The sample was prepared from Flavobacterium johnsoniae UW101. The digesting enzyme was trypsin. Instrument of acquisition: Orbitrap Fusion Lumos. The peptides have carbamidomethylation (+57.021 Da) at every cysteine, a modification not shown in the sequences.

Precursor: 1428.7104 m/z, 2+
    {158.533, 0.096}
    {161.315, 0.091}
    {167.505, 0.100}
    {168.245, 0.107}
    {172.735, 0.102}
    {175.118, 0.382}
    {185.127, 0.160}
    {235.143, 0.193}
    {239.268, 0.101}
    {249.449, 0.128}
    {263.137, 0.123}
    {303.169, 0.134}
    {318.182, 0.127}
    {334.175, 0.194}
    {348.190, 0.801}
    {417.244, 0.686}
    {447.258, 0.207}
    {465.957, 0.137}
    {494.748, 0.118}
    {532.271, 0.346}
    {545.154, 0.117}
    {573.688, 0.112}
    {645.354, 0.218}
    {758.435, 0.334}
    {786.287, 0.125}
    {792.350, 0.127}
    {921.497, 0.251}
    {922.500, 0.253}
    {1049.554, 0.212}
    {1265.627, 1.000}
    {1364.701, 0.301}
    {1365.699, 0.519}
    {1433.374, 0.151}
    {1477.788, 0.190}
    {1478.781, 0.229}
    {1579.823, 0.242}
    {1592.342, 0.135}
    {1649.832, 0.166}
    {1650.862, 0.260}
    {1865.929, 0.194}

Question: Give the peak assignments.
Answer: {"175.118": "y1", "185.127": "b2", "235.143": "int(YV-CO)", "263.137": "int(YV)", "334.175": "int(AYV)", "348.190": "b3", "417.244": "y3", "447.258": "b4", "532.271": "y4", "645.354": "y5", "758.435": "y6", "921.497": "y7", "922.500": "y7 M+1", "1049.554": "y8", "1265.627": "y10", "1364.701": "y11", "1477.788": "y12", "1478.781": "y12 M+1", "1865.929": "y16"}

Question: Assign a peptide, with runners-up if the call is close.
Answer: LAYVMAGGDLSEATLVSEQYLLDIER
P(correct): 99%

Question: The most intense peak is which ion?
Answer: The peak at m/z 1265.627 is assigned to y10, which represents the last 10 residues (SEQYLLDIER), charge 1+.

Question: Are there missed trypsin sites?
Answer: Zero.

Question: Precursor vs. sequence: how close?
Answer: From the calculated m/z, 1428.7204, an error of -7.0 ppm follows.

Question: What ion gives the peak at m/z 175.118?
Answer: Ion y1 is the peak at m/z 175.118: the last residue (R), charge 1+.